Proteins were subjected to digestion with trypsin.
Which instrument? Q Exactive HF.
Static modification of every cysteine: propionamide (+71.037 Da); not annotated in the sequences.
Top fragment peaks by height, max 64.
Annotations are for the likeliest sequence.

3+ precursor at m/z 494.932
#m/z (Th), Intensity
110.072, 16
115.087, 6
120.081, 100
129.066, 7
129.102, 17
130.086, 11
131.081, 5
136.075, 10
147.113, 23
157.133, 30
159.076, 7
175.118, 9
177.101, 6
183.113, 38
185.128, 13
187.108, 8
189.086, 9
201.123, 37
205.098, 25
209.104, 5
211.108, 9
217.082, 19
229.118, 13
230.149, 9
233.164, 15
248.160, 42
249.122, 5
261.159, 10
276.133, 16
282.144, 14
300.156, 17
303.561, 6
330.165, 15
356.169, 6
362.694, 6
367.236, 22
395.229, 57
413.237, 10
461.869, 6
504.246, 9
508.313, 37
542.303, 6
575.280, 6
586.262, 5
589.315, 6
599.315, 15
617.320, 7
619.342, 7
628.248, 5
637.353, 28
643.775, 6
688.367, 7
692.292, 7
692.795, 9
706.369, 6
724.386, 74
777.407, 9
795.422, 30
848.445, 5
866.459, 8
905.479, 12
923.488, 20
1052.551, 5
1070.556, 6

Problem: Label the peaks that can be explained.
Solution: 120.081 -> imm. F, 724.386 -> y6+, 395.229 -> y3+, 248.160 -> y2+, 508.313 -> y4+, 201.123 -> a2+, 795.422 -> y7+, 157.133 -> internal-AI-CO, 637.353 -> y5+, 205.098 -> internal-FG, 147.113 -> y1+, 923.488 -> y9+, 217.082 -> internal-SE, 300.156 -> b3+, 129.102 -> y1-H2O+, 276.133 -> internal-FGA, 599.315 -> b6-H2O+, 330.165 -> internal-SEL, 233.164 -> internal-IF-CO, 282.144 -> b3-H2O+, 229.118 -> b2+, 185.128 -> internal-AI, 905.479 -> y9-H2O+, 130.086 -> y1-NH3+, 261.159 -> internal-IF, 413.237 -> b4+, 211.108 -> b2-H2O+, 189.086 -> internal-SE-CO, 777.407 -> y7-H2O+, 230.149 -> y2-H2O+, 866.459 -> y8+, 688.367 -> b7+, 617.320 -> b6+, 129.066 -> internal-GA, 159.076 -> internal-AS, 619.342 -> y5-H2O+, 706.369 -> y6-H2O+, 1070.556 -> y10+, 177.101 -> internal-FG-CO, 542.303 -> b5-H2O+, 362.694 -> y6++, 131.081 -> internal-AS-CO, 848.445 -> y8-H2O+, 249.122 -> internal-FT, 1052.551 -> y10-H2O+

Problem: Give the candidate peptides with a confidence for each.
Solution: {"EVAIFGAASELFTK": "secure"}

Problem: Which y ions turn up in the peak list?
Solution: y1, y2, y3, y4, y5, y6, y7, y8, y9 and y10.